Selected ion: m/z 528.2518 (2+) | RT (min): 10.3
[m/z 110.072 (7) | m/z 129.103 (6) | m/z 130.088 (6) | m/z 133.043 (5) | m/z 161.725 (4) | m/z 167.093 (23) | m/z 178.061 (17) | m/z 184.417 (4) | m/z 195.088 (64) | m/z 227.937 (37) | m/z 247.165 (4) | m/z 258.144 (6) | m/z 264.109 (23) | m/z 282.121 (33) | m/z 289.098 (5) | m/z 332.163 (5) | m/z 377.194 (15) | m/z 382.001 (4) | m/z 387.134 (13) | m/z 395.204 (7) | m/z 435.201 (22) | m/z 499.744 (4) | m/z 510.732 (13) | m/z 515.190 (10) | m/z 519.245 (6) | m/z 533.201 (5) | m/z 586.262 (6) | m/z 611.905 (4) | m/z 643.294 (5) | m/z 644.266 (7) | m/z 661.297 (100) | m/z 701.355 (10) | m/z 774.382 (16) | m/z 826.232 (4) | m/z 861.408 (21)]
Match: GHSIPEC[Carbamidomethyl]QK
ID confidence: firm
PTMs: carbamidomethylation on C7; Formula: C43H70N14O15S; Calculated mass: 1054.4866 Da; Mass error: +2.3 ppm; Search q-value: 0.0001; Measured neutral mass: 1054.489 Da; Order taken from the database: P5-E6, C7-K9
Explained peaks:
- H immonium, 110.072
- y1-18, 129.103
- y1-17, 130.088
- C(cam) immonium, 133.043
- a2, 167.093
- b2, 195.088
- y2-17, 258.144
- b3-18, 264.109
- b3, 282.121
- internal C[Carbamidomethyl]Q, 289.098
- b4-18, 377.194
- internal PEC[Carbamidomethyl], 387.134
- b4, 395.204
- y3, 435.201
- y8(2+), 499.744
- internal PEC[Carbamidomethyl]Q, 515.190
- precursor-18(2+), 519.245
- y5-18, 643.294
- y5-17, 644.266
- y5, 661.297
- y6, 774.382
- y7, 861.408

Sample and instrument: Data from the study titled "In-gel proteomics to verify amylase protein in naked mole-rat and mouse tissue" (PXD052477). Species in the dataset: Mus musculus and Heterocephalus glaber. Sample details: extract: in-gel tryptic digest. Protease for the digest: trypsin. Recorded with HCD fragmentation (instrument: Orbitrap Exploris 480).